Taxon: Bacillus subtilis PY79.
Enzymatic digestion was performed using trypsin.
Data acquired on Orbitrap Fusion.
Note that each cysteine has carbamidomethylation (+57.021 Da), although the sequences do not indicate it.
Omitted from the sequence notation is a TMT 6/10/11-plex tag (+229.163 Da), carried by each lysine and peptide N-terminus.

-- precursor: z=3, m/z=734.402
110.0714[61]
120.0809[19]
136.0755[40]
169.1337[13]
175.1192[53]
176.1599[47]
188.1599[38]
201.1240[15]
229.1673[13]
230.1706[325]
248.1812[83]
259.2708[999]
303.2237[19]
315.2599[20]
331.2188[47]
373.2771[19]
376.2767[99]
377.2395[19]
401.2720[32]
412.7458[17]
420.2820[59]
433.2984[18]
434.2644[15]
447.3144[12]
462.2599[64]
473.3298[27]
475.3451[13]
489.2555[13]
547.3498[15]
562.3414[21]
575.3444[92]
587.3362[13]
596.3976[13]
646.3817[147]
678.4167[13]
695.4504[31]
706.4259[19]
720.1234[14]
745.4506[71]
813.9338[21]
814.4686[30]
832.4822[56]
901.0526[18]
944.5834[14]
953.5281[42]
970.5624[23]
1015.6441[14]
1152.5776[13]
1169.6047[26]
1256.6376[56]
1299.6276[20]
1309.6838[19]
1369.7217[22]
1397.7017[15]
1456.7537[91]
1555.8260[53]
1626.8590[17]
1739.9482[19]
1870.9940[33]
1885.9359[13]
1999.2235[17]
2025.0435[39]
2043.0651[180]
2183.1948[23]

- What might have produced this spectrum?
  TMLAVSLSSEEEYKR
Assignment confidence: 99%

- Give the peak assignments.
  imm(Y) = 136.0755, y1 = 175.1192, tag ion = 230.1706, a1 = 303.2237, b1 = 331.2188, y4^2 = 412.7458, a2 = 434.2644, b2 = 462.2599, a3 = 547.3498, b3 = 575.3444, b4 = 646.3817, y3-17 = 678.4167, b5 = 745.4506, y12^2 = 813.9338, b6-18 = 814.4686, b6 = 832.4822, y5 = 953.5281, y7-17 = 1152.5776, y7 = 1169.6047, y8 = 1256.6376, y9 = 1369.7217, y10 = 1456.7537, y11 = 1555.8260, y12 = 1626.8590, y13 = 1739.9482, y14 = 1870.9940

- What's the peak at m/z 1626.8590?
  m/z 1626.8590 = y12; the last 12 residues (AVSLSSEEEYKR), charge 1+.

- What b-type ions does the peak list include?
  b1, b2, b3, b4, b5 and b6.

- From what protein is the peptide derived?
  Ornithine aminotransferase (rocD, P38021), residues 148 to 162.